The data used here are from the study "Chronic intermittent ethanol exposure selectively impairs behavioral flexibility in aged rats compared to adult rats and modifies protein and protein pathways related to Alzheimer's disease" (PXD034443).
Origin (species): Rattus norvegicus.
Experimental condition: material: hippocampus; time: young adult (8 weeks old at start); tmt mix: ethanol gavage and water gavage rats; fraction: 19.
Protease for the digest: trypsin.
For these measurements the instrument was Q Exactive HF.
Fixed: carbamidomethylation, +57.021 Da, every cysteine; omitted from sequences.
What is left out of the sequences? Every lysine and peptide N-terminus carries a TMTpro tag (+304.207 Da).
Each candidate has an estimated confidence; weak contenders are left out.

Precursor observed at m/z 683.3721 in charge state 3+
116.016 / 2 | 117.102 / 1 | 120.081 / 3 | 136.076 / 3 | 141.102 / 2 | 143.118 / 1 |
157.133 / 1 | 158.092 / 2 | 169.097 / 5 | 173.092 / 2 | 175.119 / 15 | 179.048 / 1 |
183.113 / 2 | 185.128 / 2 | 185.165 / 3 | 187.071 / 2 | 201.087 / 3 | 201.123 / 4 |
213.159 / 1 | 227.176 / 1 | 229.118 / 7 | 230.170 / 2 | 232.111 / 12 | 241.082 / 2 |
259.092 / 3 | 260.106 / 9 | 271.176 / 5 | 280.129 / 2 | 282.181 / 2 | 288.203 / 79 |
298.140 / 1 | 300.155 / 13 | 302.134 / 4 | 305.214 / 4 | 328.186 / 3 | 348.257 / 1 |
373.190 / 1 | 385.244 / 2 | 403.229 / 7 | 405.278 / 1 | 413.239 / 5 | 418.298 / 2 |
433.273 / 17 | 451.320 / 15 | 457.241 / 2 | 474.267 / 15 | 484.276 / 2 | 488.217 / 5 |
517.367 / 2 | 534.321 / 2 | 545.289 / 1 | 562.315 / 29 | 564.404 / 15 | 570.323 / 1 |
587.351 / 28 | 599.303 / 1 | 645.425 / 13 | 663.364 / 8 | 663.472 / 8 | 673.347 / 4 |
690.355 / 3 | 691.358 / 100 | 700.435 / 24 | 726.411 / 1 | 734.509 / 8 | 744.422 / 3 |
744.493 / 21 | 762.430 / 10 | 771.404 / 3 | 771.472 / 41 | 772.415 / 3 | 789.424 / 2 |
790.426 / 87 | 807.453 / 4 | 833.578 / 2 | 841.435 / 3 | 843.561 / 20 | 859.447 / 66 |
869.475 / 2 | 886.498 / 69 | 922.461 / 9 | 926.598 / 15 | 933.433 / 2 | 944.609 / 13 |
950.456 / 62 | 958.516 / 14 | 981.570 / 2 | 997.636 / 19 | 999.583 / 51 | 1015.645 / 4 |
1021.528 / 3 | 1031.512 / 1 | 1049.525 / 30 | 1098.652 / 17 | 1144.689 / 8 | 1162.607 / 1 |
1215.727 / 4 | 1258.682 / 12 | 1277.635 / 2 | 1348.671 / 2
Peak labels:
  175.119 y1 +R
  288.203 y2 +I
  403.229 y3 +D
  474.267 y4 +A
  587.351 y5 +L
  700.435 y6 +L
  771.472 y7 +A
  886.498 y8 +D
  999.583 y9 +I
  1098.652 y10 +V
  1258.682 y11 +C
  433.273 b1 +Q
  562.315 b2 +E
  691.358 b3 +E
  790.426 b4 +V
  950.456 b5 +C
  1049.525 b6 +V
  1162.607 b7 +I
  1277.635 b8 +D
  1348.671 b9 +A
  158.092 y1-NH3
  271.176 y2-NH3
  457.241 y4-NH3
  570.323 y5-NH3
  869.475 y8-NH3
  981.570 y9-H2O
  545.289 b2-NH3
  673.347 b3-H2O
  772.415 b4-H2O
  933.433 b5-NH3
  1031.512 b6-H2O
  405.278 a1
  534.321 a2
  663.364 a3
  762.430 a4
  922.461 a5
  1021.528 a6
  157.133 internal-AL-CO
  185.128 internal-AL
  185.165 internal-VI-CO
  187.071 internal-DA
  201.123 internal-EV-CO
  213.159 internal-VI
  227.176 internal-LL
  229.118 internal-EV
  232.111 internal-VC-CO
  241.082 internal-EE-H2O
  259.092 internal-EE
  260.106 internal-VC
  300.155 internal-IDA
  328.186 internal-VID
  373.190 internal-CVI
  413.239 internal-IDAL
  488.217 internal-EVCV
  305.214 tag ion
ID: QEEVCVIDALLADIR
ID confidence: high, 99%
Modifications: only the fixed ones
Elemental formula: C82[13C]7H151N21[15N]2O29S
Theoretical neutral mass: 2047.0944 Da
Precursor error: +0.0 ppm
Bonds covered: 14 of 14
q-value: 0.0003
Order not shown by the fragments: none
Probable second peptide in the scan: IVQVVTAEAVAVLK [z=3] - y1 451.320, b2 517.367, y2 564.404, b3 645.425, y3 663.472, y4 734.509, b4 744.493, y5 833.578, b5 843.561, b6 944.609, b7 1015.645, b8 1144.689, b9 1215.727